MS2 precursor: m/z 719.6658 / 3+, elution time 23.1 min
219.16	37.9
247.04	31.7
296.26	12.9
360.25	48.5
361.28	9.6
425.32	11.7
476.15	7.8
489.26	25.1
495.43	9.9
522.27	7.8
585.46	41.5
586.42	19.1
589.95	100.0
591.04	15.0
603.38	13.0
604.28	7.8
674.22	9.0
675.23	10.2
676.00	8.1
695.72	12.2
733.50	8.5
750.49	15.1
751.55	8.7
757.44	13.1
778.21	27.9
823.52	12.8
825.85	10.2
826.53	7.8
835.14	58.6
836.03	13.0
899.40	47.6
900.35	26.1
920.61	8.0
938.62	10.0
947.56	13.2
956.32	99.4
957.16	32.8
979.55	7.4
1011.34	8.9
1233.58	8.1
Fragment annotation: {"219.16": "a(2)", "247.04": "b(2)", "360.25": "b(3)", "361.28": "b(3) isotope", "489.26": "b(4)", "585.46": "y(5)", "586.42": "y(5) isotope", "589.95": "y(11)^2+", "603.38": "b(5)", "750.49": "b(6)", "751.55": "b(6) isotope", "757.44": "y(7)", "778.21": "y(15)^2+ or b(15)-H2O^2+", "835.14": "y(16)^2+", "899.40": "y(17)^2+", "956.32": "y(18)^2+", "979.55": "b(9)"}
Sequence: M(ox)VLENFGGDGHARGDSVSHR, 0.90
Mods: oxidation on M1; Chemical formula: C88H137N31O31S; Monoisotopic mass: 2155.9817 Da; Precursor error: -2.9 ppm; Backbone bonds with an ion: 8 of 19; Precursor neutral mass: 2155.976 Da; Stretches of unproven order: M1-V2, G7-D9, G10-R13, G14-D15, S16-R20

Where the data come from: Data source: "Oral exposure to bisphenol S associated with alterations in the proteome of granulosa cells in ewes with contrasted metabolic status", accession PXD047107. Organism of origin: Ovis aries. The sample: strain: Ile-de-France; material: granulosa cells from preovulatory follicles; fraction: gel band 2. The protease here was trypsin. Spectra were acquired on LTQ Orbitrap Velos. Fragment m/z values are accurate only to about 0.5.